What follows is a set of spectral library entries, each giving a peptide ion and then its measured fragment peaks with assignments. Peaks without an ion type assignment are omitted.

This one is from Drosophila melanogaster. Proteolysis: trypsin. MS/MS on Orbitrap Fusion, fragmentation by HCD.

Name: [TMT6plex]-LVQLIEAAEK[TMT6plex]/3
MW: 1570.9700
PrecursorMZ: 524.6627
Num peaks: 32
143.081 21 int AA
173.092 45 int EA-CO
183.076 15 int EA-H2O
199.180 27 int LI-CO
201.086 48 int EA
215.138 19 int IE-CO
227.175 32 int LI
230.169 154 whole tag
243.133 55 int IE
244.157 31 y(2)-H2O²⁺
315.258 32 a(1)
343.253 110 b(1)
376.274 404 y(1)
414.326 13 a(2)
442.321 262 b(2)
487.306 76 y(2)-H2O
505.316 452 y(2)
542.384 39 a(3)
558.344 18 y(3)-H2O
570.379 919 b(3)
576.353 404 y(3)
647.390 284 y(4)
655.468 109 a(4)
666.436 18 b(4)-NH3
683.463 999 b(4)
758.422 95 y(5)-H2O
768.553 16 a(5)
776.432 325 y(5)
796.547 149 b(5)
889.517 26 y(6)
925.589 94 b(6)
996.623 17 b(7)
Posterior probability: 99%

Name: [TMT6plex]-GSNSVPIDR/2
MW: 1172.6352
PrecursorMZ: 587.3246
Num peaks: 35
157.108 19 y(1)-H2O
158.092 73 y(1)-NH3
175.119 999 y(1)
183.149 164 int PI-CO
211.144 81 int PI
230.170 234 whole tag
259.196 34 a(1)
273.119 136 y(2)-NH3
287.191 73 b(1)
290.145 57 y(2)
326.171 126 int PID
346.228 44 a(2)
374.223 64 b(2)
386.202 27 y(3)-NH3
460.271 34 a(3)
483.256 310 y(4)-NH3
488.266 157 b(3)
500.282 291 y(4)
547.303 200 a(4)
557.288 129 b(4)-H2O
575.298 798 b(4)
578.319 93 parent-H2O²⁺
578.812 77 parent-NH3²⁺
599.351 67 y(5)
646.372 481 a(5)
656.356 82 b(5)-H2O
674.367 775 b(5)
686.383 74 y(6)
771.419 29 b(6)
783.399 32 y(7)-NH3
800.426 49 y(7)
856.509 27 a(7)
884.504 63 b(7)
887.458 65 y(8)
999.535 211 b(8)
Posterior probability: 99%

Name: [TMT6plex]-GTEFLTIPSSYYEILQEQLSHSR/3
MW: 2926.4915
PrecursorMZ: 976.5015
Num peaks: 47
120.080 70 Imm-F
136.074 230 Imm-Y
167.080 75 int PS-H2O
175.117 81 y(1)
185.090 80 int PS
197.127 41 int LT-H2O
215.137 33 int LT
225.096 72 int SH
230.169 202 whole tag
242.148 31 int LQ
254.113 241 int PSS-H2O
258.106 54 int QE
262.150 113 y(2)
272.123 103 int PSS
293.112 140 int YE
388.237 31 b(2)
399.207 95 y(3)
435.184 72 int PSSY
469.212 55 y(4)-NH3
486.240 218 y(4)
489.284 60 a(3)
517.280 381 b(3)
599.325 130 y(5)
636.353 109 a(4)
664.348 603 b(4)
727.290 147 int PSSYYE
727.382 229 y(6)
749.437 91 a(5)
777.431 561 b(5)
850.483 121 a(6)
856.424 316 y(7)
860.469 848 b(6)-H2O
878.479 999 b(6)
963.569 133 a(7)
966.470 51 y(8)-H2O
967.459 88 y(8)-NH3
973.553 380 b(7)-H2O
984.483 476 y(8)
991.563 706 b(7)
1080.543 64 y(9)-NH3
1097.565 478 y(9)
1210.647 272 y(10)
1322.674 34 y(11)-NH3
1339.691 231 y(11)
1502.752 150 y(12)
1936.936 107 y(16)
1937.930 148 y(16)+i
Posterior probability: 99%

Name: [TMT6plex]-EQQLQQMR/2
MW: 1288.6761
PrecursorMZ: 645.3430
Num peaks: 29
158.092 243 y(1)-NH3
175.119 834 y(1)
230.170 901 whole tag
242.149 92 int QL
257.124 138 int QQ
289.132 181 y(2)-NH3
306.159 111 y(2)
331.217 369 a(1)
359.212 424 b(1)
370.207 91 int QQL
417.190 87 y(3)-NH3
434.217 101 y(3)
459.275 90 a(2)
487.270 359 b(2)
562.275 121 y(4)
587.334 183 a(3)
615.328 999 b(3)
636.341 74 parent-H2O²⁺
636.830 200 parent-NH3²⁺
675.359 171 y(5)
700.416 167 a(4)
728.412 613 b(4)
803.417 162 y(6)
828.476 122 a(5)
856.471 523 b(5)
914.449 72 y(7)-NH3
931.476 483 y(7)
956.534 61 a(6)
984.531 277 b(6)
Posterior probability: 99%